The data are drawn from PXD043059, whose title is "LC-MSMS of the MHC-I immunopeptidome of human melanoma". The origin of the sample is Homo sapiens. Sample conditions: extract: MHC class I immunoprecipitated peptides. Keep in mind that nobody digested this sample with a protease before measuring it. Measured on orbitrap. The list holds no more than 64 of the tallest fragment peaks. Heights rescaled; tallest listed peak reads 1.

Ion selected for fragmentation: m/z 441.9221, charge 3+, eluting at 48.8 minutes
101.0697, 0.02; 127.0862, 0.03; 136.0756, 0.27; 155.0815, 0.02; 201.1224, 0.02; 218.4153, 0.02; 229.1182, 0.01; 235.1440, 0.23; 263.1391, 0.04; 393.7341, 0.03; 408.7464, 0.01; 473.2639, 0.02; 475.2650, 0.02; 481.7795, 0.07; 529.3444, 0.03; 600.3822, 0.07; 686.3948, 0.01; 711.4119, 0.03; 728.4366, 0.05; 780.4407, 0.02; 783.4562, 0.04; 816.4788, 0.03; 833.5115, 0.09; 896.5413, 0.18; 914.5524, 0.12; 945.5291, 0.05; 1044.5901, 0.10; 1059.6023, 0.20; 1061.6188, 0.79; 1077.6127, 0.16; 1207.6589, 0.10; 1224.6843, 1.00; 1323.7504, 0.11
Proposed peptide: VYVENIRRKF - 90%
Molecular formula: C61H98N18O15; Calculated monoisotopic mass: 1322.7459 Da; Precursor error: -1.1 ppm; Explained intensity: 74%; Backbone bonds with an ion: 4 of 9; Protein match: MYND-type zinc finger-containing chromatin reader ZMYND8 (ZMYND8, Q9ULU4); Location: 348-357; Species: Homo sapiens; Precursor neutral mass: 1322.744 Da
Peaks accounted for: immonium Y 136.0756, int. VE-CO 201.1224, int. VE 229.1182, a2 235.1440, b2 263.1391, y6-NH3++ 408.7464, y7-NH3++ 473.2639, y7++ 481.7795, y6-NH3 816.4788, y6 833.5115, y7-NH3 945.5291, y8-NH3 1044.5901, y8 1061.6188, y9-NH3 1207.6589, y9 1224.6843, precursor 1323.7504